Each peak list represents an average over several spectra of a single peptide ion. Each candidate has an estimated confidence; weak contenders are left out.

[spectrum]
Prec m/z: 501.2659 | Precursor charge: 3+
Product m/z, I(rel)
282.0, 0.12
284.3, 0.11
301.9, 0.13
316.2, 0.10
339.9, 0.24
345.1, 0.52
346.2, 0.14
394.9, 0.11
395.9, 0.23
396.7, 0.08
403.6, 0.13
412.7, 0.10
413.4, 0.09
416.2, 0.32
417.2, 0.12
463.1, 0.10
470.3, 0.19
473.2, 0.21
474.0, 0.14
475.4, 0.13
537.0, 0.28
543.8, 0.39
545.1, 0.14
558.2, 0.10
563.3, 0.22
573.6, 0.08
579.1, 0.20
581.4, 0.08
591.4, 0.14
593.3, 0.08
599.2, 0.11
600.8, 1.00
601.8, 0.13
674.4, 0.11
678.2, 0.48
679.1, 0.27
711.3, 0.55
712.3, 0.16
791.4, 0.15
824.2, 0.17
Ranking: {"DWKPALLDM(ox)AGLR": 0.99}
PTMs: oxidation on M9 | Formula: C67H108N18O19S | Calculated monoisotopic mass: 1500.7759 Da | Backbone bonds with an ion: 8 of 12 | Protein: Autoinducer-2 kinase (lsrK, P77432) | Location: 202-214 | Organism: Escherichia coli | Residues whose order the peaks leave open: P4-L6, G11-R13
Fragment annotation: 301.9 b2 | 339.9 y6(2+) | 345.1 y3 | 412.7 b7(2+) | 416.2 y4 | 417.2 y4+i | 463.1 y12(3+) | 470.3 b8(2+) | 537.0 y10(2+) | 543.8 b9(2+) | 563.3 y5 | 579.1 b10(2+) | 600.8 y11(2+) | 678.2 y6 | 679.1 y6+i | 711.3 b6 | 712.3 b6+i | 791.4 y7 | 824.2 b7

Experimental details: Organism(s): Escherichia coli. Peptides were fragmented with CID. MS2 resolution: low (0.5 m/z tolerance).